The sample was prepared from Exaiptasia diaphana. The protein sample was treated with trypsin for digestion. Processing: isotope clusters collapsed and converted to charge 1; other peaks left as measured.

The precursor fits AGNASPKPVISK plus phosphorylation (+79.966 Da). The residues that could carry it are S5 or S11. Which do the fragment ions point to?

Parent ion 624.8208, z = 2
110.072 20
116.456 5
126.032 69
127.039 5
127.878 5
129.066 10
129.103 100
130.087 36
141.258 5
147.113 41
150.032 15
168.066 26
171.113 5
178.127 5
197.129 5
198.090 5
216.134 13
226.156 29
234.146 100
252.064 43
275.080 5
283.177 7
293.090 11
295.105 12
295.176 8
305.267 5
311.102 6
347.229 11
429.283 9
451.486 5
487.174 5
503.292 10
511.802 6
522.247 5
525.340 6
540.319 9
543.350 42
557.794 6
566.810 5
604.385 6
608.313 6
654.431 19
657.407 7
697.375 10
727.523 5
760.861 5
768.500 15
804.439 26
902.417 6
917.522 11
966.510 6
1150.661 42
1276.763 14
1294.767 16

Placement on S5 fits y2 at 234.146, y5 at 543.350 and y7 at 768.500; placement on S11 does not. The site of modification is S5; the peptide is AGNAS(+79.97)PKPVISK.

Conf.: 99%
Marked peaks: 129.103 is y1-H2O, 234.146 is y2, 543.350 is y5, 147.113 is y1, 130.087 is y1-NH3, 804.439 is b9-H3PO4, 768.500 is y7, 216.134 is y2-H2O, 347.229 is y3, 917.522 is b10-H3PO4, 129.066 is b2, 540.319 is y11-H3PO4++, 902.417 is b9, 608.313 is b7-H3PO4, 511.802 is y10-H3PO4++, 525.340 is y5-H2O